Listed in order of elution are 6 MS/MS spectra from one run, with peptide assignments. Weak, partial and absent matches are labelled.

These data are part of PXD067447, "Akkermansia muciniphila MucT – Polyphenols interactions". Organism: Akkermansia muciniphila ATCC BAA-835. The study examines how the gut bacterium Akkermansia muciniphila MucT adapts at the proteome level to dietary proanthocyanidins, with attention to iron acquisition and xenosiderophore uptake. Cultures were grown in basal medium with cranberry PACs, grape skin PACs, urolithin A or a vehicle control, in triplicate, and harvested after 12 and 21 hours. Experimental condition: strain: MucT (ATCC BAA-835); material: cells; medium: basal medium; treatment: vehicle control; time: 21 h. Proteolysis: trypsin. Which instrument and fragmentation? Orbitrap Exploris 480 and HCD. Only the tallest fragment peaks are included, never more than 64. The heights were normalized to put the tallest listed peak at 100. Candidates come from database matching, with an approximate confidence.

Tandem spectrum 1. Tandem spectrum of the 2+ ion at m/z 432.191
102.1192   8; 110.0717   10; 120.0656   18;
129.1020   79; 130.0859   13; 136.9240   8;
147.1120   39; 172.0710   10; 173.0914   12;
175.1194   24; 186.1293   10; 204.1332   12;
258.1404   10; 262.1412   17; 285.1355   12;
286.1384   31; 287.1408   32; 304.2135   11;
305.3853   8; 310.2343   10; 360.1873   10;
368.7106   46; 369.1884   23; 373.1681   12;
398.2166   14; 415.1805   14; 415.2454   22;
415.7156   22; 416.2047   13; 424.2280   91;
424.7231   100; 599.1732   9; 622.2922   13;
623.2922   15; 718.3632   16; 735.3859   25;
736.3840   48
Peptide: no confident match
Precursor neutral mass: 862.367 Da

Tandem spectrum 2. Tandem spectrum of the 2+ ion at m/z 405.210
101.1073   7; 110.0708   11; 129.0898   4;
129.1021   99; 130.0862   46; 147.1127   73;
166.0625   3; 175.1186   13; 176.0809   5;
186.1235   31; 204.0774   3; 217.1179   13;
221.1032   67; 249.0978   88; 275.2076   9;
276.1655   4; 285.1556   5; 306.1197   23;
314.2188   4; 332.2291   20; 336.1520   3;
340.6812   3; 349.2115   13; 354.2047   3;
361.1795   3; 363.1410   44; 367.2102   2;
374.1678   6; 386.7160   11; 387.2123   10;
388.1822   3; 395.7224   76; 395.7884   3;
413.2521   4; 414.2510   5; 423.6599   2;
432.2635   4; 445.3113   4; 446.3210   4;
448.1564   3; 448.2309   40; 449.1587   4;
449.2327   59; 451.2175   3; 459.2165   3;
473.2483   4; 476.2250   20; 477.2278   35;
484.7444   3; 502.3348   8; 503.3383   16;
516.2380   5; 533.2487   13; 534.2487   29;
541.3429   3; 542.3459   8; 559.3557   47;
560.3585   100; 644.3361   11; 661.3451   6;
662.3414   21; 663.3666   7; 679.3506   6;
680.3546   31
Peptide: not identified
Precursor neutral mass: 808.405 Da

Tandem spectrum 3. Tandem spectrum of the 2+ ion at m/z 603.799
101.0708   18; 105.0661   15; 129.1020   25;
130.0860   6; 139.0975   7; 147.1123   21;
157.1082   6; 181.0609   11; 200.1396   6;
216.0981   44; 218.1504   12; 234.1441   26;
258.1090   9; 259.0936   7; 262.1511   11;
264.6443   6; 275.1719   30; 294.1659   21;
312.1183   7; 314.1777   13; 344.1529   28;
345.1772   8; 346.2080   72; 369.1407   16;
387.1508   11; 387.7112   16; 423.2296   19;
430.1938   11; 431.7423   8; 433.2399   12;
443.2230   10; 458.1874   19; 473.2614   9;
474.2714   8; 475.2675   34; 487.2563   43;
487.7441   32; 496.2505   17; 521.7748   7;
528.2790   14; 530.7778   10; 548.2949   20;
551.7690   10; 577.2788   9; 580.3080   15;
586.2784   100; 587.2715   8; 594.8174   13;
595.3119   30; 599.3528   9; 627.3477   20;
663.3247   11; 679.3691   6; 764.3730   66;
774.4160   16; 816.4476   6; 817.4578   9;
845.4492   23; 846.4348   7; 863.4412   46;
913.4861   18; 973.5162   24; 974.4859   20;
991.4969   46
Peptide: unassigned
Precursor neutral mass: 1205.583 Da
Part of the spectrum fits: RHPHVFAQSK (2+), giving y1 (147.1123), y2 (234.1441), b2 (294.1659), y4 (433.2399), b4 (528.2790), y5 (580.3080), b5 (627.3477), b6 (774.4160), b7 (845.4492), y8 (913.4861), b8 (973.5162)

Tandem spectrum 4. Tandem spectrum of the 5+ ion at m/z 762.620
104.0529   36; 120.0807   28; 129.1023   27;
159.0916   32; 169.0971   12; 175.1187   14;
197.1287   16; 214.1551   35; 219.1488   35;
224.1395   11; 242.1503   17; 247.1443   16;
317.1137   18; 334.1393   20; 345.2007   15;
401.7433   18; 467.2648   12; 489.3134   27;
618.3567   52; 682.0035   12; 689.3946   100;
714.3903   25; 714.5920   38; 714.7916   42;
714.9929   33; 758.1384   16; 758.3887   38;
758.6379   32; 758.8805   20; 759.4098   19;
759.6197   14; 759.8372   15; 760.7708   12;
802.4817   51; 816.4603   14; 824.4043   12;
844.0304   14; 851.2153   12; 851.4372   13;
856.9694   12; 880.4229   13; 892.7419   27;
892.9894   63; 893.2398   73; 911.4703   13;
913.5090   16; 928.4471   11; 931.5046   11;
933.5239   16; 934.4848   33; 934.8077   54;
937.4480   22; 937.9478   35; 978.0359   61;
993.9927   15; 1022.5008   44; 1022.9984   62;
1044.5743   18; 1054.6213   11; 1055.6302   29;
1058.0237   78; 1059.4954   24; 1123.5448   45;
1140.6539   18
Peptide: no reliable match
Precursor neutral mass: 3808.064 Da
Part of the spectrum fits: FVAESGDRDVFGHTQLGGLGAMLAESVKR (4+), giving y1 (175.1187), b2 (247.1443), y4 (489.3134), y5 (618.3567), y6 (689.3946), y7 (802.4817), y8 (933.5239)

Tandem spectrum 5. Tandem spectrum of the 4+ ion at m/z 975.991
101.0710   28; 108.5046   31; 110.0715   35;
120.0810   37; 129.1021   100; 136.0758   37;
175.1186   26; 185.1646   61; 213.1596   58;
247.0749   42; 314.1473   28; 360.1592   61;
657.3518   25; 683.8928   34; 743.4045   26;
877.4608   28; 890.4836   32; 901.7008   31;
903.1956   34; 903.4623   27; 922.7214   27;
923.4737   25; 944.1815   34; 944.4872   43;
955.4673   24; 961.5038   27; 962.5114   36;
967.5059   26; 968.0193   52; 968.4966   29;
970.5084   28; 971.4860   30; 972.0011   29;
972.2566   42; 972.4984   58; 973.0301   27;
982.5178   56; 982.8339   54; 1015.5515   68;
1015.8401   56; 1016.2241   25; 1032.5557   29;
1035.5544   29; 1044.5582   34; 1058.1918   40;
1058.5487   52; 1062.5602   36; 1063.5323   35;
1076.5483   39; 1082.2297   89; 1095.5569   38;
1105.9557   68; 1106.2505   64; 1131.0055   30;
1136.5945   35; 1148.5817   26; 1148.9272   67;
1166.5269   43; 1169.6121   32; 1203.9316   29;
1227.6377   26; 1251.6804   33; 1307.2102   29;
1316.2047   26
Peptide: not identified
Precursor neutral mass: 3899.935 Da

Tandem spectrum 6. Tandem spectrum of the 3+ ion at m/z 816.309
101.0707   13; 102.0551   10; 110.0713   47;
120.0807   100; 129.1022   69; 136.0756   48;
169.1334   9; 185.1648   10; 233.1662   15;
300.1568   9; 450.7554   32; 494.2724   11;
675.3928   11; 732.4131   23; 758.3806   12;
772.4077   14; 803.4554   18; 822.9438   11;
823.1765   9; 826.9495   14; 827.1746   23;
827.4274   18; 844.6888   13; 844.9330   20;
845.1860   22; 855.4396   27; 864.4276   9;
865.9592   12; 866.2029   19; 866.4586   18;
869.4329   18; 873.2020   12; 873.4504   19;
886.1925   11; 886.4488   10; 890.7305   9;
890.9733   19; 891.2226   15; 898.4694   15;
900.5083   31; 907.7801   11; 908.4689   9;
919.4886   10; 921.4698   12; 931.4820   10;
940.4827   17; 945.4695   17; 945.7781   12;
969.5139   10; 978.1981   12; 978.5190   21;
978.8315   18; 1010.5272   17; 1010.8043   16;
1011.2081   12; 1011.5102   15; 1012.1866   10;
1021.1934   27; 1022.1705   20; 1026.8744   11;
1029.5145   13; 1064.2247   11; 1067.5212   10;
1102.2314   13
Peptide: no reliable match
Precursor neutral mass: 2445.905 Da